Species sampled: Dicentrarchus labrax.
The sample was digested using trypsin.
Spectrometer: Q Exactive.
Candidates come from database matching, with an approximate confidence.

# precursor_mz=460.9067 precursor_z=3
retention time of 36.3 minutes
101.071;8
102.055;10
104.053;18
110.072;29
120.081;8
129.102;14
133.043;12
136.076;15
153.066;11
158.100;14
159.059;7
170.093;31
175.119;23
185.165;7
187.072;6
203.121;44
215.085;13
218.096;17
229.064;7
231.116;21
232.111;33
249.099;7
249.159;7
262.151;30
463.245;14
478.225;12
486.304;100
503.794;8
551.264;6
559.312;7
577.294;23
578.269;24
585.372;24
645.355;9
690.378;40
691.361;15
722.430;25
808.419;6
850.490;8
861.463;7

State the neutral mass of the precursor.
1379.698 Da, obtained as 3 × (m/z − 1.00728).

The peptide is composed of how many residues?
It has 12 residues.

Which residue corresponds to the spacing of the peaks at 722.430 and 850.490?
The spacing comes out at 128.060. That corresponds to glutamine (Q), residue mass 128.059.

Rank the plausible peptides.
NMEGVQHVPLTR
Est. probability: 0.99

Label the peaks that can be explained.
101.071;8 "imm Q"
102.055;10 "imm E"
104.053;18 "imm M"
110.072;29 "imm H"
120.081;8 "?"
129.102;14 "?"
133.043;12 "?"
136.076;15 "?"
153.066;11 "?"
158.100;14 "?"
159.059;7 "?"
170.093;31 "?"
175.119;23 "y_1"
185.165;7 "?"
187.072;6 "?"
203.121;44 "?"
215.085;13 "?"
218.096;17 "a_2"
229.064;7 "b_2-17"
231.116;21 "?"
232.111;33 "?"
249.099;7 "?"
249.159;7 "?"
262.151;30 "?"
463.245;14 "?"
478.225;12 "?"
486.304;100 "y_4"
503.794;8 "y_9^2+"
551.264;6 "?"
559.312;7 "y_10-18^2+"
577.294;23 "?"
578.269;24 "?"
585.372;24 "y_5"
645.355;9 "?"
690.378;40 "?"
691.361;15 "?"
722.430;25 "y_6"
808.419;6 "?"
850.490;8 "y_7"
861.463;7 "?"

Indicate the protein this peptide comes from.
Proteasome subunit beta (psmb1, A0A8C4E9X1), residues 182 to 193.

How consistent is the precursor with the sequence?
Calculated m/z 460.9066 implies an error of +0.2 ppm.

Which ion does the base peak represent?
The ion at m/z 486.304 is y_4, corresponding to the last 4 residues (PLTR), charge 1+.

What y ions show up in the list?
y1, y4, y5, y6, y7 and y9.